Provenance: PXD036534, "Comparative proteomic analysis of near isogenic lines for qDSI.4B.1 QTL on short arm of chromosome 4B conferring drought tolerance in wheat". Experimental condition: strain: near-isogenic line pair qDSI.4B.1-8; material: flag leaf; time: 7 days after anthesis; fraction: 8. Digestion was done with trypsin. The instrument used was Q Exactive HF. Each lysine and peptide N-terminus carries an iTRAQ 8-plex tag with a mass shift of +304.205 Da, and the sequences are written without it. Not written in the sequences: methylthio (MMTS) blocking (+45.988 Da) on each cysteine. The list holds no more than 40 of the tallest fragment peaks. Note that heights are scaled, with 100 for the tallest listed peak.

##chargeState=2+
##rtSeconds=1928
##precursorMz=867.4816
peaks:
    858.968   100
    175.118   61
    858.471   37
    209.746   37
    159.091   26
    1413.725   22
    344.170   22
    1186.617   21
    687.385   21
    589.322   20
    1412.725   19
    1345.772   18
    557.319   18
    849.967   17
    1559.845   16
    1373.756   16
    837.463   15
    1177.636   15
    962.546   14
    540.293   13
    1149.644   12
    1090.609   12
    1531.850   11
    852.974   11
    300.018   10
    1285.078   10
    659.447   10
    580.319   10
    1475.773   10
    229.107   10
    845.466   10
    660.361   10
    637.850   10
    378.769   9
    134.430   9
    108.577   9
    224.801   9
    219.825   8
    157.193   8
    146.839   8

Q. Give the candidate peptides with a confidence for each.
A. SREATIQSPVWR [firm]

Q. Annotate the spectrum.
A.
159.09 → immonium W
175.12 → y1
344.17 → y2-NH3
540.29 → y4-NH3
557.32 → y4
580.32 → b8-H2O++
589.32 → b8++
637.85 → b9++
660.36 → b3-NH3
687.39 → b10++
858.47 → p-H2O++
858.97 → p-NH3++
962.55 → b6
1090.61 → b7
1149.64 → a8
1177.64 → b8
1186.62 → y10
1345.77 → a10
1373.76 → b10
1531.85 → a11
1559.85 → b11